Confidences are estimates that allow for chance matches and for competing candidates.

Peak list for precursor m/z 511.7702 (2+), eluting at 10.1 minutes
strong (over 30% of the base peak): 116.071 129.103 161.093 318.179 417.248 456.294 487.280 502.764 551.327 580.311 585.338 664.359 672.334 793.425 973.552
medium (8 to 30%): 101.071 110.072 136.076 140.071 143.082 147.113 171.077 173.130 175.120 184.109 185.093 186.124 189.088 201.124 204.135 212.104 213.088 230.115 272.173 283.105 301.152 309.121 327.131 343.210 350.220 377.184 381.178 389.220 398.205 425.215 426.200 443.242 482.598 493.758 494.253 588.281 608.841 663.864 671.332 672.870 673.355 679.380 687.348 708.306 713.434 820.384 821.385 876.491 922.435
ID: QTNVYVNGK
Est. probability: 0.99
Close rivals: none
PTMs: none
Elemental formula: C44H71N13O15
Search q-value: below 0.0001
Species: Methanococcus maripaludis
Measured neutral mass: 1021.526 Da
Peak labels:
101.071,a1
129.103,y1-H2O
136.076,imm(Y)
147.113,y1
186.124,y2-H2O
204.135,y2
212.104,b2-H2O
213.088,b2-NH3
230.115,b2
301.152,y3-NH3
318.179,y3
327.131,b3-NH3
377.184,internal NVY
417.248,y4
425.215,b4-H2O
426.200,b4-NH3
502.764,prec-H2O++
580.311,y5
588.281,b5-H2O
679.380,y6
687.348,b6-H2O
793.425,y7
Probable co-eluting peptide: STQDKPYKEIAPR (3+, m/z 511.61): y1 175.120, b2 189.088, y2 272.173, y3 343.210, y4 456.294, y5 585.338, y6 713.434, b7 820.384, y8 973.552

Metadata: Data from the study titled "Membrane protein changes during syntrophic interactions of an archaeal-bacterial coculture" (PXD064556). The study covers Nitratidesulfovibrio vulgaris str. Hildenborough and Methanococcus maripaludis S2. Sample conditions: material: whole cells; medium: CCMA medium, anaerobic, 37 °C; time: stationary phase. Digestion was done with trypsin. The fragmentation method was HCD, and the measurements were made on Orbitrap Exploris 480.